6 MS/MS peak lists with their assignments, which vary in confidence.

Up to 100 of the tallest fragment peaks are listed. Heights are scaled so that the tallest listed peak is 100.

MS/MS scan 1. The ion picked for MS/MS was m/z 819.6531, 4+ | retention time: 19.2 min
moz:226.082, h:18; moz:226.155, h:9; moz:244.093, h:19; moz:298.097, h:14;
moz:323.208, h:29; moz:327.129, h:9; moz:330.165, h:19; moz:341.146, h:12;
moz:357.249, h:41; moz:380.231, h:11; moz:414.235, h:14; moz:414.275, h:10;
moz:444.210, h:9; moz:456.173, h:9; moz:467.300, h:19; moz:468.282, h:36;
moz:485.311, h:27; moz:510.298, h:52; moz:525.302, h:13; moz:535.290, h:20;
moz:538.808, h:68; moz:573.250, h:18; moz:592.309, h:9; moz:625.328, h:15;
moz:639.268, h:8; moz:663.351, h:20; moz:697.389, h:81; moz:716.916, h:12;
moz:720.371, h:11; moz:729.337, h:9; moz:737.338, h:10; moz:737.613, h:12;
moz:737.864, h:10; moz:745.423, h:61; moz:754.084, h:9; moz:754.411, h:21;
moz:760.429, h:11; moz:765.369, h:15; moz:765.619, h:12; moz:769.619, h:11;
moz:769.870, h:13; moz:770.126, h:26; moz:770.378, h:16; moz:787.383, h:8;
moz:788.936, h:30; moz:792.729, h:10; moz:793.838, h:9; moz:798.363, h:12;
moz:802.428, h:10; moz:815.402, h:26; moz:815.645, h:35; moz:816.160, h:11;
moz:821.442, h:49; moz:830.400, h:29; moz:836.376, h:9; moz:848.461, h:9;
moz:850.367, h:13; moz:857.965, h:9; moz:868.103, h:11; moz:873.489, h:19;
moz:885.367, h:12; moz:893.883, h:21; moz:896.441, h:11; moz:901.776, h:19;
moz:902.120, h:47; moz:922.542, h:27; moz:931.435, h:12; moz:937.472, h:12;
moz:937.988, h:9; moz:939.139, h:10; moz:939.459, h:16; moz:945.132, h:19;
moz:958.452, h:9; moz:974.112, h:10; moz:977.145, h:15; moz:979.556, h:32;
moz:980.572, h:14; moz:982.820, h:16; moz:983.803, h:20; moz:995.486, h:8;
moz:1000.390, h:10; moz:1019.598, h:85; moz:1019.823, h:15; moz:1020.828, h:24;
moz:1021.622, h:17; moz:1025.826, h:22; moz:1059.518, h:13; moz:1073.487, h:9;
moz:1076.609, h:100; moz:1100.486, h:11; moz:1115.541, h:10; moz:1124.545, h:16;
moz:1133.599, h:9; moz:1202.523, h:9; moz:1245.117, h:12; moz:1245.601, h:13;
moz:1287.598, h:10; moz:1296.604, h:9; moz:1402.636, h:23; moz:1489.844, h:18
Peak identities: 1076.609 is y9 | 697.389 is y6 | 538.808 is y9++ | 745.423 is y13++ | 357.249 is y3 | 468.282 is y4-NH3 | 815.645 is prec-NH3++++ 13C | 979.556 is y8 | 788.936 is y14++ | 830.400 is y21+++ | 323.208 is int(KPP) | 485.311 is y4 | 770.126 is y26++++ 13C2 | 815.402 is prec-NH3++++ | 1402.636 is b12 | 1025.826 is y26+++ | 893.883 is b15++ | 244.093 is int(EN) | 330.165 is b3 | 467.300 is y4-H2O | 901.776 is y23+++ | 1489.844 is y13 | 573.250 is b5 | 226.082 is int(EN-H2O) | 982.820 is y25+++ | 770.378 is y26++++ 13C3 | 625.328 is y16+++ | 298.097 is int(C(cam)H) | 414.235 is int(PTSK) | 769.870 is y26++++ 13C | 850.367 is b14++ | 1059.518 is y18++ | 341.146 is int(PDQ) | 937.472 is y16++ | 1245.117 is y21++ | 885.367 is b15-NH3++ | 720.371 is int(PPK(cam)PDQ) | 380.231 is int(PPK(cam)) | 769.619 is y26++++ | 1100.486 is b19++ | 868.103 is y22+++ | 1287.598 is b11 | 1115.541 is y19-NH3++ | 592.309 is int(PPK(cam)PD) | 444.210 is b4 | 226.155 is int(KP) | 848.461 is y15-H2O++ | 787.383 is b7
Suggested sequence: SLENETLNKEEDC(cam)HSPTSKPPK(cam)PDQPLK
Match confidence: 0.50
Next best: SLENETLNKEEDC(cam)HSPTSK(cam)PPKPDQPLK 0.10; SLENETLNKEEDC(cam)HSPTSKPPKPD(cam)QPLK 0.10

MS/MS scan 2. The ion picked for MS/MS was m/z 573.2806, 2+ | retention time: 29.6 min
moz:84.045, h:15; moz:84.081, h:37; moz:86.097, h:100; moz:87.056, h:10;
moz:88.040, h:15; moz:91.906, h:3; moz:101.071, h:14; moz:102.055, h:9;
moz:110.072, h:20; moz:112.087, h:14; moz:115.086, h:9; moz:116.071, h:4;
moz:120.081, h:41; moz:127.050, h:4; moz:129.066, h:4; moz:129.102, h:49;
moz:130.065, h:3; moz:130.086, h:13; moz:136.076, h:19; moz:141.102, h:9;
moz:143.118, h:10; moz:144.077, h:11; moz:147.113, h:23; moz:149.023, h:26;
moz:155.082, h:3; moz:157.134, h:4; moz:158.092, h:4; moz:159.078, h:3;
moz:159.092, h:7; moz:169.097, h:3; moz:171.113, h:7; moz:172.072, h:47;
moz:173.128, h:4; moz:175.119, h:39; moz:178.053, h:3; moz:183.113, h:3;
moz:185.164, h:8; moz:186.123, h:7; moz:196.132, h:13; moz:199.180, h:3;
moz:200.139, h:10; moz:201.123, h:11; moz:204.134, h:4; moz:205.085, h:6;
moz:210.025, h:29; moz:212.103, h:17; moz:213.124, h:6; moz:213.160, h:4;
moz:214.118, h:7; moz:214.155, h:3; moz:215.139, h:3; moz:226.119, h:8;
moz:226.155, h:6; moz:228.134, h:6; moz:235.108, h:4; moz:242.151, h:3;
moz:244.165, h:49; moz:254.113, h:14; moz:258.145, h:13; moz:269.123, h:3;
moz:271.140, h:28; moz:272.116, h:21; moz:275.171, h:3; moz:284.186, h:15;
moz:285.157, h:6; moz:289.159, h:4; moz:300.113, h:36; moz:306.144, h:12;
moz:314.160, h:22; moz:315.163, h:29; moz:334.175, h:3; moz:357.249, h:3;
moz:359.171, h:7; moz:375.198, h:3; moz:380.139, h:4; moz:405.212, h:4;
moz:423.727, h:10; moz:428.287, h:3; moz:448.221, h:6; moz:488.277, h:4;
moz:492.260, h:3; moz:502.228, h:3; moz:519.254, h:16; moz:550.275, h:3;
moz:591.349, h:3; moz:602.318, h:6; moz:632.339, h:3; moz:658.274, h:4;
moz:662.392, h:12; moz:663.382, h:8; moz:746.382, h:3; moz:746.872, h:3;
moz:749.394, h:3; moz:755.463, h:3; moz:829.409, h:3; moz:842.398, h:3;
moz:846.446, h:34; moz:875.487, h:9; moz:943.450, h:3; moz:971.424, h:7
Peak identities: 86.097 is immonium L/I | 120.081 is immonium F | 175.119 is y1 | 300.113 is b2 | 846.446 is y7 | 272.116 is a2 | 84.045 is immonium E-H2O | 112.087 is immonium R-NH3 | 87.056 is immonium N | 423.727 is y7++ | 102.055 is immonium E | 359.171 is int(PFN) | 380.139 is b3-NH3 | 158.092 is y1-NH3 | 658.274 is b5 | 749.394 is y6 | 375.198 is y3 | 842.398 is b7
Suggested sequence: C(pyrocam)RPFNLAER
Match confidence: 0.75

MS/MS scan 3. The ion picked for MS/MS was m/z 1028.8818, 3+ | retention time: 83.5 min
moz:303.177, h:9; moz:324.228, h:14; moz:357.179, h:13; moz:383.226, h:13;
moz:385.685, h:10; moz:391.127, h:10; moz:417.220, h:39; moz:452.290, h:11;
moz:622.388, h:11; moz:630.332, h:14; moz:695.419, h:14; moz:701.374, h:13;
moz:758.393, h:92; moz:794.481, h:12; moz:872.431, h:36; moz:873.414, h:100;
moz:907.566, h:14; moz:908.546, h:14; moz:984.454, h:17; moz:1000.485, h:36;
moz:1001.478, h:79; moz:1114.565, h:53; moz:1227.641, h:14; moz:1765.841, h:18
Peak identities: 873.414 is y8 | 758.393 is y7 | 1001.478 is y9 | 1114.565 is y10 | 417.220 is y3 | 984.454 is y9-NH3 | 324.228 is int(PLI) | 1227.641 is y11 | 907.566 is b9 | 630.332 is y5 | 695.419 is b7 | 383.226 is b4 | 357.179 is int(LQN(deam)) | 701.374 is y6 | 794.481 is b8 | 452.290 is int(PLIQ) | 391.127 is int(TC(cam)E) | 303.177 is y2
Suggested sequence: ATPLIQAVLGGSLVTC(cam)EFLLQN(deam)GANVNQR
Match confidence: 0.85
Mods: carbamidomethylation on C16 and deamidation on N22 | Elemental formula: C134H222N38O43S | Error: +5.2 ppm

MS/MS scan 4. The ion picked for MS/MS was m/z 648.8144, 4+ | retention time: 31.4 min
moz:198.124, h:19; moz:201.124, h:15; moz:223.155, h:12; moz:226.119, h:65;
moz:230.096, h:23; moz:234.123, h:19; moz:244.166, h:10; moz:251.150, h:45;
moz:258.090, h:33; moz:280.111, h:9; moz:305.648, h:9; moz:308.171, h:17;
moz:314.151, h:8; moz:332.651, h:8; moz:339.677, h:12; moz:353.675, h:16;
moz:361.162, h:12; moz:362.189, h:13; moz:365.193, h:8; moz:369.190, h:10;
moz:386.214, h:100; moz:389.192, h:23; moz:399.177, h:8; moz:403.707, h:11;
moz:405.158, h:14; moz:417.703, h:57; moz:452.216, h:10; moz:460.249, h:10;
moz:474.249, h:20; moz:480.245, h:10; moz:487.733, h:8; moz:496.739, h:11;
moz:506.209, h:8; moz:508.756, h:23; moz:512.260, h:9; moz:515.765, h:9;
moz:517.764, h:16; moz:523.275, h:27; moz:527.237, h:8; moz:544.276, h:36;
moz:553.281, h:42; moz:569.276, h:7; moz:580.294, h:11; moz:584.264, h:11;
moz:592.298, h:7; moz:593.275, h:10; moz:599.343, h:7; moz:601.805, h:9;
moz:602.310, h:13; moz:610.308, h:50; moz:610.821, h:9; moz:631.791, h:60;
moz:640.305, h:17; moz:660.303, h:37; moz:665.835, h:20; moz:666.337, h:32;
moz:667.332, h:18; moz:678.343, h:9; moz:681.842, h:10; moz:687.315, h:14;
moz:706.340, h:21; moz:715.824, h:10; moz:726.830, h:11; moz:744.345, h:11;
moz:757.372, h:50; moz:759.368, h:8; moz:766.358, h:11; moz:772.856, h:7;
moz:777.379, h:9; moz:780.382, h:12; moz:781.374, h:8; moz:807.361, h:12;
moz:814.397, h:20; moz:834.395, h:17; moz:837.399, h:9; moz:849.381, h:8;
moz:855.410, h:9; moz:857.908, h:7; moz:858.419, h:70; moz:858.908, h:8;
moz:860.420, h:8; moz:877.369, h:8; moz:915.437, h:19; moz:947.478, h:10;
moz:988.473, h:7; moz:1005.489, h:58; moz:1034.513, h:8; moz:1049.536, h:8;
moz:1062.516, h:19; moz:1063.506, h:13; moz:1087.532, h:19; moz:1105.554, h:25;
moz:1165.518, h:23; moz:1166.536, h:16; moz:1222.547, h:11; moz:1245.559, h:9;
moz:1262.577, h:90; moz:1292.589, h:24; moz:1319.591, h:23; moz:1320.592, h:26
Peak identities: 386.214 is y3 | 1262.577 is y10 | 858.419 is y7 | 226.119 is int(PQ) | 631.791 is y10++ | 1005.489 is y8 | 417.703 is b6++ | 757.372 is y6 | 610.308 is y5 | 251.150 is b2 | 553.281 is b9++ | 544.276 is b9-H2O++ | 258.090 is int(PC(cam)) | 666.337 is b11++ 13C | 523.275 is y4 | 1105.554 is b9 | 1165.518 is y9 | 508.756 is b8-H2O++ | 230.096 is int(PC(cam)-CO) | 706.340 is b5 | 665.835 is b11++ | 474.249 is b7++ | 1087.532 is b9-H2O | 198.124 is int(PQ-CO) | 834.395 is b6 | 517.764 is b8++ | 353.675 is b5++ | 201.124 is int(LS) | 405.158 is int(PC(cam)F) | 687.315 is y11-NH3++ | 602.310 is b10++ 13C | 223.155 is a2 | 744.345 is y12++ | 947.478 is b7 | 593.275 is y5-NH3 | 369.190 is b9+++ | 601.805 is b10++ | 678.343 is a5 | 1245.559 is y10-NH3 | 512.260 is b4 | 399.177 is int(HNF) | 365.193 is b3 | 506.209 is int(PC(cam)FT) | 858.908 is b14-H2O++ | 781.374 is y19+++ | 1034.513 is b8 | 592.298 is y5-H2O | 988.473 is y8-NH3
Suggested sequence: LHNFH(cam)QLSAPQPC(cam)FTFSHPNR
Match confidence: 0.75

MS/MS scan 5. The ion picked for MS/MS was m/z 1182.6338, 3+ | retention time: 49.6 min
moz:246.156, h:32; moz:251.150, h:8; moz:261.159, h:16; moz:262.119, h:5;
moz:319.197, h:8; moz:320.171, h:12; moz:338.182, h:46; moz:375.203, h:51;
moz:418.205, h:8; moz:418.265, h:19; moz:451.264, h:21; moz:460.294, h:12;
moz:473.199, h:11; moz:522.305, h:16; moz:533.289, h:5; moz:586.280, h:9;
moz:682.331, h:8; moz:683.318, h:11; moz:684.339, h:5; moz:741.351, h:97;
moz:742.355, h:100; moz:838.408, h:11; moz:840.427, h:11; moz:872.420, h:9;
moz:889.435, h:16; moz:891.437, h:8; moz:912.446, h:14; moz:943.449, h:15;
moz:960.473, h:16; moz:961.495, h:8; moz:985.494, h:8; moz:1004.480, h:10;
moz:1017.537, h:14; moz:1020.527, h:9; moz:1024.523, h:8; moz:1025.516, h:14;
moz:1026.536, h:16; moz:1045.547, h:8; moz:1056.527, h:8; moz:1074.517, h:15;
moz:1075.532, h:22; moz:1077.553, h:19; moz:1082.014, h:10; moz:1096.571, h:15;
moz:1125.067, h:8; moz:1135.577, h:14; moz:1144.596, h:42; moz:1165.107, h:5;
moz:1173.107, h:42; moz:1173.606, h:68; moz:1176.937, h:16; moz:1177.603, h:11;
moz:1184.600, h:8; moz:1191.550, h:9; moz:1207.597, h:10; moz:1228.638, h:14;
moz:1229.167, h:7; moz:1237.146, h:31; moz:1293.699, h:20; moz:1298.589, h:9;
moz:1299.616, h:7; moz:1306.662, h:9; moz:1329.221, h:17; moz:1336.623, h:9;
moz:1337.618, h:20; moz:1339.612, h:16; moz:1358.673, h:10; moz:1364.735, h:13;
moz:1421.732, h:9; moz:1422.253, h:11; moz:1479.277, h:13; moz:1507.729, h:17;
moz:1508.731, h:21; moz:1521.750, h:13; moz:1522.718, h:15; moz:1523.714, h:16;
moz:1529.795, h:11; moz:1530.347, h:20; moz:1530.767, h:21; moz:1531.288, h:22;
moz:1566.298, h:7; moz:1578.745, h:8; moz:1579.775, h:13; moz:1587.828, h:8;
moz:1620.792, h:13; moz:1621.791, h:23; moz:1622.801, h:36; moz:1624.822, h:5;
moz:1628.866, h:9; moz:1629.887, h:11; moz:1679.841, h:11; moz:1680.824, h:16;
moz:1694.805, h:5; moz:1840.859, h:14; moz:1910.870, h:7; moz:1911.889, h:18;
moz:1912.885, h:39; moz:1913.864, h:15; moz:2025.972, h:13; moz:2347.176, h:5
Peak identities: 1173.606 is y21++ 13C | 375.203 is b3 | 1173.107 is y21++ | 1237.146 is y22++ | 1293.699 is y23++ | 1077.553 is y10 | 418.265 is y4 | 1329.221 is y24++ | 261.159 is b2 | 1176.937 is prec-NH3+++ | 960.473 is b9 | 889.435 is b8 | 943.449 is b9-NH3 | 1228.638 is y22-NH3++ | 1364.735 is y25++ | 1479.277 is y27++ | 1529.795 is y28++ | 872.420 is b8-NH3 | 1421.732 is y26++ | 319.197 is y3 | 1045.547 is y18++ | 1056.527 is b10-NH3 | 533.289 is y5
Suggested sequence: IFNITDNAAIKPGTPLYAAH(cam)FRPGQYVDVTAK
Match confidence: 0.35

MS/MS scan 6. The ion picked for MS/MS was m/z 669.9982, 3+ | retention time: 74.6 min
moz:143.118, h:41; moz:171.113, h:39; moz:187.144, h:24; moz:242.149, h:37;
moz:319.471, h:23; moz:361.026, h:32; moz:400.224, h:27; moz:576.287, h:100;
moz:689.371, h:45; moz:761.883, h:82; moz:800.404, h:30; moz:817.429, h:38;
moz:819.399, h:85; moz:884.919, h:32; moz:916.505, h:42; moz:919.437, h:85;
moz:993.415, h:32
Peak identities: 576.287 is y4 | 919.437 is y15++ | 819.399 is y13++ | 761.883 is y12++ | 689.371 is y5 | 916.505 is y7 | 143.118 is a2 | 171.113 is b2 | 817.429 is y6 | 242.149 is b3 | 993.415 is b9 | 800.404 is y6-NH3
Suggested sequence: GLAEDIENEVVQITWNR, carrying a sodium ion in place of a proton (+21.982 Da) at an undetermined site
Match confidence: 0.90

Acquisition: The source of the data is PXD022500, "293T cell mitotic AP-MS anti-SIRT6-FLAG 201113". Biological source: Homo sapiens. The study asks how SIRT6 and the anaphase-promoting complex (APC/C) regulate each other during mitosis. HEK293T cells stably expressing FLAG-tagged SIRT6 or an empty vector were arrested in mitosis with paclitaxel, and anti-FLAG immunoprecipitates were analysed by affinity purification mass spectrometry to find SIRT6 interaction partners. Recorded for this sample: strain: HEK293T; material: cells; treatment: paclitaxel (mitotic arrest); time: mitosis; medium: DMEM with 10% fetal bovine serum; extract: anti-FLAG immunoprecipitation, in-gel digest. Enzymatic digestion was performed using trypsin. Peptides were fragmented with HCD and the spectra were recorded on Q Exactive HF.